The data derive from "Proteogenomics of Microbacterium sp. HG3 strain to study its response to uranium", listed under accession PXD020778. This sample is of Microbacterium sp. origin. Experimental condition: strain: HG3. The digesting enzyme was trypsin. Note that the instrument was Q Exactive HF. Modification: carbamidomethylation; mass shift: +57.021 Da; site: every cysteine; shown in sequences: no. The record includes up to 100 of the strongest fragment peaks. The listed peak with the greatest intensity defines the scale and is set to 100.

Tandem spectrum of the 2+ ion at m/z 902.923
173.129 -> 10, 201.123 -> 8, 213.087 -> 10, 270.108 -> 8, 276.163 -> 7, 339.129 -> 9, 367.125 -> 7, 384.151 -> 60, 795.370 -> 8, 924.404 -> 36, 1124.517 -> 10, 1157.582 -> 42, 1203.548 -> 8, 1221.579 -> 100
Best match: VTPDGNPTVEDVM(+15.99)SATR
Assignment confidence: high
Mods: oxidation on M13
Calculated mass: 1803.8309 Da
Share of listed intensity explained: 95%
Backbone bonds with an ion: 6 of 16
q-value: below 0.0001
Protein: Glutamyl-tRNA(Gln) amidotransferase subunit A (gatA, A0AAD3X4W2)
Residues: 338-354
Neutral mass: 1803.831 Da
Order not shown by the fragments: V1-T2, P3-N6, T8-V9, D11-A15, T16-R17
Fragment matches: 173.129 a2+; 201.123 b2+; 213.087 internal PD; 270.108 internal PDG; 276.163 y2+; 384.151 internal PDGN; 795.370 y7+; 924.404 y8+; 1124.517 y10+; 1157.582 y11-CH4SO+; 1203.548 y11-H2O+; 1221.579 y11+